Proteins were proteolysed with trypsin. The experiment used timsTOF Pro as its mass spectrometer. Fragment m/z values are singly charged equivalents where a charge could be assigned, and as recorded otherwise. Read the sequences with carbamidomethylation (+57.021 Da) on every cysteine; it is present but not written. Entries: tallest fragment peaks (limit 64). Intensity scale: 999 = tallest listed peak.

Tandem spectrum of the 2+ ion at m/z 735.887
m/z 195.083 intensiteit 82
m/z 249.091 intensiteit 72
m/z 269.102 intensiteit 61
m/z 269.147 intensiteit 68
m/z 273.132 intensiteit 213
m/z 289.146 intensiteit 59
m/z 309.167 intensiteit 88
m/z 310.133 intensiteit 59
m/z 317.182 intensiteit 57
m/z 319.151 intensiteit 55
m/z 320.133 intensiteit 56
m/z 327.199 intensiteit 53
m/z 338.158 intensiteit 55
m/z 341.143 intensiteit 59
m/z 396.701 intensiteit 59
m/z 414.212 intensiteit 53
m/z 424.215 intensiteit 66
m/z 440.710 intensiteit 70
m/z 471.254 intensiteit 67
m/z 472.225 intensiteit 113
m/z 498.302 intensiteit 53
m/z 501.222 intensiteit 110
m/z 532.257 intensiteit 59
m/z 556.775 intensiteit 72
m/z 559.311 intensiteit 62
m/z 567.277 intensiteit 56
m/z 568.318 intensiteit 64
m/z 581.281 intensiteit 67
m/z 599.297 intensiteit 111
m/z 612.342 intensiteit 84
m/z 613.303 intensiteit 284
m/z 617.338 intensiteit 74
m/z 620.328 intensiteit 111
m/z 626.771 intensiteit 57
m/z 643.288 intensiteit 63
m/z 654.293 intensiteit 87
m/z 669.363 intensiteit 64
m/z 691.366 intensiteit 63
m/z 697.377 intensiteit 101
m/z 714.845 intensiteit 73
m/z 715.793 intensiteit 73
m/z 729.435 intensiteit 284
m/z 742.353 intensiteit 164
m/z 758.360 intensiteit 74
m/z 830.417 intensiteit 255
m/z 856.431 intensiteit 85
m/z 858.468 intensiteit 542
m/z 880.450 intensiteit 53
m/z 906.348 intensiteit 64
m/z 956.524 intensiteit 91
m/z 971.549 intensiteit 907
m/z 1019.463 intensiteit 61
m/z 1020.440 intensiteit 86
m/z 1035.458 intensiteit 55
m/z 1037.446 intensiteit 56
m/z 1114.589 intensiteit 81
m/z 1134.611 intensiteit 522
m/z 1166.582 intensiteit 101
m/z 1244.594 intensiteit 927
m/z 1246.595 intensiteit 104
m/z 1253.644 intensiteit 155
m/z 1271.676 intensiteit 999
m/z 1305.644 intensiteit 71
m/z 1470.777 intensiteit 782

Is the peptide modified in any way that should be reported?
Negative.

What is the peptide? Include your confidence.
AQHYLELGAEIAR
Probability correct: 0.99
Other possibilities: -

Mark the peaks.
y5+ = 559.31, y7+ = 729.44, y8+ = 858.47, y9+ = 971.55, y10+ = 1134.61, y11+ = 1271.68, b5+ = 613.30, b6+ = 742.35, b10++ = 556.78, y4-NH3+ = 471.25, y11-H2O+ = 1253.64, y12-H2O++ = 691.37, b3-H2O+ = 319.15, b3-NH3+ = 320.13, a3+ = 309.17, parent+ = 1470.78, int. HYL = 414.21

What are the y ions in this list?
y5, y7, y8, y9, y10 and y11.

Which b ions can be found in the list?
b5, b6 and b10.

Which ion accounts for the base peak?
m/z 1271.676 = y11+; the last 11 residues (HYLELGAEIAR), charge 1+.